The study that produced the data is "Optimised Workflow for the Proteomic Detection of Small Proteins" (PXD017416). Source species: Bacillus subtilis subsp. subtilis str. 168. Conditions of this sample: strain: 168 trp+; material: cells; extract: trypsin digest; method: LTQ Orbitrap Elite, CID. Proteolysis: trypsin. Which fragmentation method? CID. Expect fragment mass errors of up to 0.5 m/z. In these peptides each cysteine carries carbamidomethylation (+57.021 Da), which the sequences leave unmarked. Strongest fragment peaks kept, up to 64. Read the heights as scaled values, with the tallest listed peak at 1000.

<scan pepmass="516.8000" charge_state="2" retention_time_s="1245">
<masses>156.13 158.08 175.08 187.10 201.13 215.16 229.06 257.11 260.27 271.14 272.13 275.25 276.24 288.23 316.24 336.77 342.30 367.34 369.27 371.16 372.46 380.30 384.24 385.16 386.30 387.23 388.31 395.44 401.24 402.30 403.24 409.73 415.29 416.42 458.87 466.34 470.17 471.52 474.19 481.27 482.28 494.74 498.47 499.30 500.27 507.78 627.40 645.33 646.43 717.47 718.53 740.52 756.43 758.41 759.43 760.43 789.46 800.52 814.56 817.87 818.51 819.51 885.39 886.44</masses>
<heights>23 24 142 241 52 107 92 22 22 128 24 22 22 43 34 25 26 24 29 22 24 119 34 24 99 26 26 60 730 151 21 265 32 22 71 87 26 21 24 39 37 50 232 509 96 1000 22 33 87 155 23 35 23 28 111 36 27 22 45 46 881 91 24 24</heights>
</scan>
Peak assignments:
275.25 y2
388.31 y3
646.43 y5
717.47 y6
818.51 y7
409.73 y7^2
466.34 y8^2
215.16 b2
316.24 b3
645.33 b6
758.41 b7
886.44 b8
800.52 y7-18
369.27 b4-18
498.47 b5-18
627.40 b6-18
740.52 b7-18
187.10 a2
288.23 a3
507.78 parent-18^2
718.53 y6+i
819.51 y7+i
Putative IDs:
* TLTAEEIKK, 0.99
Error: -0.8 ppm
Matched intensity: 52%
Taxon: Bacillus subtilis
Measured neutral mass: 1031.585 Da
Order taken from the database: none